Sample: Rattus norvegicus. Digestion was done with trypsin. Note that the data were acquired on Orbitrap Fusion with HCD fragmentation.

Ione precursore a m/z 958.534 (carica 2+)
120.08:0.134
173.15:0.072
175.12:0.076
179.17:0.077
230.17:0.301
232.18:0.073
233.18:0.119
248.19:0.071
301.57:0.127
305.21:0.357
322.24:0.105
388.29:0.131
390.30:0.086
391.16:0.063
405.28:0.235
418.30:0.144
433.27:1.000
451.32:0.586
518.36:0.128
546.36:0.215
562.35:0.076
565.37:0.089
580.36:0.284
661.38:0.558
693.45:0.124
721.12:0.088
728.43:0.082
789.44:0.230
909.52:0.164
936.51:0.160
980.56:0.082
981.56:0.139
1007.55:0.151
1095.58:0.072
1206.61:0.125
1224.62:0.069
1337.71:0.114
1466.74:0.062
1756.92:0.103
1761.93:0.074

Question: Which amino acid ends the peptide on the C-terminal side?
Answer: K = lysine.

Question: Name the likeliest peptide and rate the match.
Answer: (+304.21)-QIDQFASEIEK(+304.21), probability 99%

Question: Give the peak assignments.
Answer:
m/z 120.08: imm F
m/z 305.21: whole tag
m/z 391.16: internal DQF
m/z 405.28: a1
m/z 433.27: b1
m/z 451.32: y1
m/z 518.36: a2
m/z 546.36: b2
m/z 562.35: y2-H2O
m/z 580.36: y2
m/z 661.38: b3
m/z 693.45: y3
m/z 789.44: b4
m/z 909.52: y5
m/z 936.51: b5
m/z 980.56: y6
m/z 1007.55: b6

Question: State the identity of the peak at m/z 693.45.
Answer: That's y3 at m/z 693.45, in other words the last 3 residues (IEK), charge 1+.

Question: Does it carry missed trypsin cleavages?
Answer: Zero missed sites.